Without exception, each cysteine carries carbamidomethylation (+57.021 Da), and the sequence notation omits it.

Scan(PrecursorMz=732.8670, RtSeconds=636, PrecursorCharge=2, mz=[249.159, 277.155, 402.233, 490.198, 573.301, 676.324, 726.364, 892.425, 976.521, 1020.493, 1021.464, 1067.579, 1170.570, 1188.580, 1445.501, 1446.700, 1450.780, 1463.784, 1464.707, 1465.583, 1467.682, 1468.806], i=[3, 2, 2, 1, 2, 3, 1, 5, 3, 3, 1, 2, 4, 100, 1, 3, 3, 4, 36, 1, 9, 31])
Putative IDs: {"LYPAGATTNSEGGVK": "probable, 90%"}
PTMs: none
Elemental formula: C63H101N17O23
Mass error: -4.2 ppm
Matched intensity: 55%
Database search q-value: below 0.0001
From protein: Dihydroorotase (pyrC, B2UP66)
Identified fragments:
1188.580: y13
892.425: y9
1170.570: y13-H2O
676.324: y14^2+
249.159: a2
1020.493: y11
277.155: b2
573.301: b6

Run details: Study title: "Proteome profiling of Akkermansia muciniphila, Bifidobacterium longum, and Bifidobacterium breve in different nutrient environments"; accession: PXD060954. This one is from Akkermansia muciniphila ATCC BAA-835. Enzyme used for proteolysis: trypsin. Spectra were acquired on timsTOF Pro.